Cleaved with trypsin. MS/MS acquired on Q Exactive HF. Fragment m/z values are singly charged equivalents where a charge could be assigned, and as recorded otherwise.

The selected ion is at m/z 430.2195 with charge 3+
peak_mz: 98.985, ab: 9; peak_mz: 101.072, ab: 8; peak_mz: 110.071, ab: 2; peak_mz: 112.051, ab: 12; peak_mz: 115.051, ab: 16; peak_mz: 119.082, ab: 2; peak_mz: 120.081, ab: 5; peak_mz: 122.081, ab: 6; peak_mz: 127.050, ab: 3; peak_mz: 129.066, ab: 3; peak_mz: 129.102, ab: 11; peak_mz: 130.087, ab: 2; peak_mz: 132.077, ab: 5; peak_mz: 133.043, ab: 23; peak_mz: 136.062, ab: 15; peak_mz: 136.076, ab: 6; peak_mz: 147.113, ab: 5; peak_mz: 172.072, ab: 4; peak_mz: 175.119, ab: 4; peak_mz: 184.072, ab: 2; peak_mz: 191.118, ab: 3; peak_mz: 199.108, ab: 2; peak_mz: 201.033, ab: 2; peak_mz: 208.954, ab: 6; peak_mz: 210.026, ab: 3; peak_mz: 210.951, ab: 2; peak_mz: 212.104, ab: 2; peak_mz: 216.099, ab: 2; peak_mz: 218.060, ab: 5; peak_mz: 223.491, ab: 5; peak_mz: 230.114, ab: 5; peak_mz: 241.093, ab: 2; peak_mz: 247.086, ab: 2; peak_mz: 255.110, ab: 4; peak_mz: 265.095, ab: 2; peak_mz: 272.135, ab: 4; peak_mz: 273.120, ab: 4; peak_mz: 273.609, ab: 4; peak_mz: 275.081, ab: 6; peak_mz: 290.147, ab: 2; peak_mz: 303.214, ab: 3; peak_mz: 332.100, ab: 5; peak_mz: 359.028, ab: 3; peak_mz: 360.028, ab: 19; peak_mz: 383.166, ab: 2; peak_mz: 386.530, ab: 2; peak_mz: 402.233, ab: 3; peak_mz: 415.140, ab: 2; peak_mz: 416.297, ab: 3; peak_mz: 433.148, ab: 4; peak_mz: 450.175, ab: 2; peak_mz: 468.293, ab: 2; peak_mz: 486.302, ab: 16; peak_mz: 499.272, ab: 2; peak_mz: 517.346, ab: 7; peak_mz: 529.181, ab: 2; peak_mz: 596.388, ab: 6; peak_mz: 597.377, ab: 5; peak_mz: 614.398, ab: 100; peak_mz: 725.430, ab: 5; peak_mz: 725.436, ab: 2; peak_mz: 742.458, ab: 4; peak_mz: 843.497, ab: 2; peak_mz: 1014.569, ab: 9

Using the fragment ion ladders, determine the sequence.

Taking the precursor at m/z 430.2195 with its charge of 3+, we get a neutral mass of 1287.637 Da.

With water plus a proton (19.018) as the starting point, the y ladder from the C-terminus reads:
y1 147.113: +128.095 = K
y2 303.214: +156.101 = R
y3 416.297: +113.083 = L/I
y4 517.346: +101.049 = T
y5 614.398: +97.052 = P
y6 742.458: +128.060 = Q
y7 843.497: +101.039 = T
y9 1014.569: +171.072 = a gap consistent with G + N
Subtract the last y ion from the whole peptide (MH+): 274.07 = a gap consistent with C(+57.02) + N

Beginning at a proton (1.007), read the b ions from the N-terminus:
b(n) 115.051: +114.044 = perhaps N, or G + G
b(n) 275.081: +160.030 = C(+57.02)
b(n) 332.100: +57.019 = G

Given the precursor mass, the b ion at 332.100 and the y ion at 843.497 break bonds that are 114.05 apart: N

Sequence with mass gaps: [gap 114.044]C[Carbamidomethyl]GNTQPTLRK. I and L are not distinguished.

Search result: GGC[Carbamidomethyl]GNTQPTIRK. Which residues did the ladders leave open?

114.044 = GG (calculated 114.043)
Whole peptide: calculated 1287.635 Da, measured 1287.637.

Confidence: secure, 99%
Matched peaks: 614.398 y5, 133.043 imm(C(cam)), 115.051 b2, 129.102 y1-H2O, 1014.569 y9, 101.072 imm(Q), 517.346 y4, 275.081 b3, 596.388 y5-H2O, 230.114 internal TQ, 597.377 y5-NH3, 147.113 y1, 725.430 y6-NH3, 218.060 internal GC[Carbamidomethyl], 332.100 b4, 172.072 internal GN, 273.120 internal GNT, 742.458 y6, 255.110 internal GNT-H2O, 433.148 internal C[Carbamidomethyl]GNT, 303.214 y2, 416.297 y3, 247.086 a3, 499.272 y9-NH3²⁺, 529.181 b6-H2O, 130.087 y1-NH3, 199.108 internal PT, 212.104 internal TQ-H2O, 468.293 internal PTIR, 843.497 y7, 216.099 internal NT